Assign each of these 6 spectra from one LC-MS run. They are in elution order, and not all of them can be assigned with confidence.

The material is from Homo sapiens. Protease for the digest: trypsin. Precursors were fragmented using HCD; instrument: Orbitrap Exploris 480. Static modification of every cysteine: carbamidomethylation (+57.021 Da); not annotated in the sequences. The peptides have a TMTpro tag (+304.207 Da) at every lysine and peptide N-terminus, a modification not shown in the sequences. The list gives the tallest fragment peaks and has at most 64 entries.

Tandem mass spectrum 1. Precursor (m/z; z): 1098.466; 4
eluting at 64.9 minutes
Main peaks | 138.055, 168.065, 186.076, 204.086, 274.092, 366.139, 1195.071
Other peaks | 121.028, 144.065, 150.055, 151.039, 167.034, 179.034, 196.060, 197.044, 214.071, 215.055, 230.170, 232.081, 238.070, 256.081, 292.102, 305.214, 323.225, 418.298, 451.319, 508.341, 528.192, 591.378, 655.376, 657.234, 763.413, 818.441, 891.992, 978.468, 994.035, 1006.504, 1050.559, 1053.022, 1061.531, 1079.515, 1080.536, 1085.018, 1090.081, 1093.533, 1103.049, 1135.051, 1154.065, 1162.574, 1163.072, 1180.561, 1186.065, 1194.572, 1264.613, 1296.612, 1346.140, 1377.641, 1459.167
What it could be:
#1 ISEEN[+2204.7724]ETTCYM[+15.9949]GK	90%
Peaks accounted for:
138.055	ox HexNAc fragment
144.065	ox HexNAc fragment
168.065	ox HexNAc-2H2O
186.076	ox HexNAc-H2O
204.086	ox HexNAc
274.092	ox NeuAc-H2O
292.102	ox NeuAc
305.214	tag ion
366.139	ox HexHexNAc
418.298	b1
451.319	y1
508.341	y2
528.192	ox Hex2HexNAc
591.378	y3-CH4SO
655.376	y3
657.234	ox HexHexNAcNeuAc
763.413	b4
818.441	y4
978.468	y5
1006.504	b6
1079.515	y6
1093.533	Y0²⁺
1180.561	y7
1195.071	Y1²⁺
1296.612	Y2²⁺
1377.641	Y3²⁺

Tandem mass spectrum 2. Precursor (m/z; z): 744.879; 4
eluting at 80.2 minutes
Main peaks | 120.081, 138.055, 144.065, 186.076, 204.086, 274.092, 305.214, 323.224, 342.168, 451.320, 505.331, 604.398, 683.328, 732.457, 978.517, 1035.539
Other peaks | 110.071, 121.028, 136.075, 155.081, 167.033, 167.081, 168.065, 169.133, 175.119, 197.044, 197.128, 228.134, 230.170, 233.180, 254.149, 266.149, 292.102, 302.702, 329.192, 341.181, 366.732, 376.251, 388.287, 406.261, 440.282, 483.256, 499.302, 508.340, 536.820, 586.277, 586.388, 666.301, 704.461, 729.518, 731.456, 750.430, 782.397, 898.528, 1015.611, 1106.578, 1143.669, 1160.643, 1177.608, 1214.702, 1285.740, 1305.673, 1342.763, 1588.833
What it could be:
#1 TVVQPSVGAAAGPVVPPCPGR, carrying O-linked sugar of composition HexNAc1Hex1NeuAc1 (+656.228 Da) at an undetermined site	90%
Peaks accounted for:
138.055	ox HexNAc fragment
144.065	ox HexNAc fragment
155.081	int GP
168.065	ox HexNAc-2H2O
169.133	int PV-CO
175.119	y1
186.076	ox HexNAc-H2O
197.128	int PV
204.086	ox HexNAc
228.134	int VQ
254.149	int GPV
274.092	ox NeuAc-H2O
292.102	ox NeuAc
305.214	tag ion
329.192	y3
341.181	int PSVG
342.168	y6²⁺
406.261	b1
483.256	int PSVGAA
505.331	b2
586.277	y5
586.388	b3-H2O
604.398	b3
666.301	y6-NH3
683.328	y6
704.461	a4
732.457	b4
782.397	y7
898.528	b6-H2O
978.517	y9
1015.611	b7
1035.539	y10
1106.578	y11
1143.669	b9
1160.643	Y0²⁺
1177.608	y12
1214.702	b10
1285.740	b11
1305.673	y14
1342.763	b12
1588.833	y17

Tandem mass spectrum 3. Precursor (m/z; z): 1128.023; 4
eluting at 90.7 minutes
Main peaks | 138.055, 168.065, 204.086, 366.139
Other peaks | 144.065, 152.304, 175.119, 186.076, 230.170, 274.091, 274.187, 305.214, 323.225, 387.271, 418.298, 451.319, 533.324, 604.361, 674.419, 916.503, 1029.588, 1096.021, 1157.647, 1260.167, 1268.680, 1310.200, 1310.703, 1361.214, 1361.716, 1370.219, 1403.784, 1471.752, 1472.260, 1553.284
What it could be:
#1 LDAPTNLQFVNETDSTVLVR plus an N-glycan near 1972 Da; its composition is open, taking the precursor as the M+1 isotope peak	90%
Peaks accounted for:
138.055	ox HexNAc fragment
144.065	ox HexNAc fragment
168.065	ox HexNAc-2H2O
175.119	y1
186.076	ox HexNAc-H2O
204.086	ox HexNAc
274.187	y2
305.214	tag ion
366.139	ox HexHexNAc
387.271	y3
418.298	b1
533.324	b2
604.361	b3
674.419	y6
916.503	b6
1029.588	b7
1157.647	b8
1268.680	Y0²⁺
1361.716	y12-H2O
1370.219	Y1²⁺
1403.784	b10
1471.752	Y2²⁺
1472.260	Y2²⁺ iso1

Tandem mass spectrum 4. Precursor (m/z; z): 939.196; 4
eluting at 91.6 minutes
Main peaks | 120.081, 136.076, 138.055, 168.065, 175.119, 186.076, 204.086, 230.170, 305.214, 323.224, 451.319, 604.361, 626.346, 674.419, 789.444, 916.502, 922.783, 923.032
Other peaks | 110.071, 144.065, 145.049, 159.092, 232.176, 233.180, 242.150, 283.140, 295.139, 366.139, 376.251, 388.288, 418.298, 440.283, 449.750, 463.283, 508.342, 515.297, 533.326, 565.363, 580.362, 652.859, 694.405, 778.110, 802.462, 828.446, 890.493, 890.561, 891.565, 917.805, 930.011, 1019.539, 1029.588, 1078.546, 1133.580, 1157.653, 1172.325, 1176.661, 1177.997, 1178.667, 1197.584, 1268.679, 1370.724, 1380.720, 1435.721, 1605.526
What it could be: no reliable match

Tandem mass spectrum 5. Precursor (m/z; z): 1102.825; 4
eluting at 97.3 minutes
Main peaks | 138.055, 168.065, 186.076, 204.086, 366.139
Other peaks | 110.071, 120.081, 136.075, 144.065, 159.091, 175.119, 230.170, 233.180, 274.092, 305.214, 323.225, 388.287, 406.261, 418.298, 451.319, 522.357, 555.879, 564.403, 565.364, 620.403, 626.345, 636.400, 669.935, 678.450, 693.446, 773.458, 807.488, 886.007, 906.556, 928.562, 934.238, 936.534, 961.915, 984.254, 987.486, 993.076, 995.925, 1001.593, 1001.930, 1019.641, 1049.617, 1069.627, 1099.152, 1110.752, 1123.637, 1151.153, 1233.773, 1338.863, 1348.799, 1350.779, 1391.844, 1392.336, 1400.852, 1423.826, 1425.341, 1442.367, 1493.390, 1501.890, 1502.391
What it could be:
#1 IFLKEVNDTLLVNELK plus an N-glycan near 1607 Da; its composition is open, taking the precursor as the M+1 isotope peak	90%
Peaks accounted for:
120.081	imm F
138.055	ox HexNAc fragment
144.065	ox HexNAc fragment
168.065	ox HexNAc-2H2O
186.076	ox HexNAc-H2O
204.086	ox HexNAc
305.214	tag ion
366.139	ox HexHexNAc
418.298	b1
451.319	y1
555.879	b4²⁺
564.403	y2
565.364	b2
620.403	b5²⁺
669.935	b6²⁺
678.450	b3
693.446	y3
807.488	y4
906.556	y5
934.238	Y0³⁺
1001.930	Y1³⁺
1019.641	y6
1069.627	Y2³⁺
1110.752	b4
1123.637	Y3³⁺
1233.773	y8
1338.863	b6
1348.799	y9
1400.852	Y0²⁺
1502.391	Y1²⁺

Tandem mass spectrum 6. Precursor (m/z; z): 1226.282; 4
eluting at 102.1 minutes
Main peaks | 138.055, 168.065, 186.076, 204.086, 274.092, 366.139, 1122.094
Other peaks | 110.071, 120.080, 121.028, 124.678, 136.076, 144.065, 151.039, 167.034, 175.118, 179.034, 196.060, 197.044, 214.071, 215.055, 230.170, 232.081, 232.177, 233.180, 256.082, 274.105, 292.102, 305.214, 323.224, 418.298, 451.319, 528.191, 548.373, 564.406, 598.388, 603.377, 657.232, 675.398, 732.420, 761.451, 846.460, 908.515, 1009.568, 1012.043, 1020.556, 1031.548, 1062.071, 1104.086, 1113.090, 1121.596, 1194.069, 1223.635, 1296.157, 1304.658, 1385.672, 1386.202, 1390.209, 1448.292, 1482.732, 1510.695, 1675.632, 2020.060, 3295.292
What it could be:
#1 LNAENN[+2861.0001]ATFYFK via the M+1 peak	90%
Peaks accounted for:
120.080	imm F
136.076	imm Y
138.055	ox HexNAc fragment
144.065	ox HexNAc fragment
168.065	ox HexNAc-2H2O
186.076	ox HexNAc-H2O
204.086	ox HexNAc
274.092	ox NeuAc-H2O
292.102	ox NeuAc
305.214	tag ion
366.139	ox HexHexNAc
418.298	b1
451.319	y1
528.191	ox Hex2HexNAc
598.388	y2
603.377	b3
657.232	ox HexHexNAcNeuAc
732.420	b4
761.451	y3
846.460	b5
908.515	y4
1009.568	y5
1020.556	Y0²⁺
1031.548	b7
1122.094	Y1²⁺
1223.635	Y2²⁺
1304.658	Y3²⁺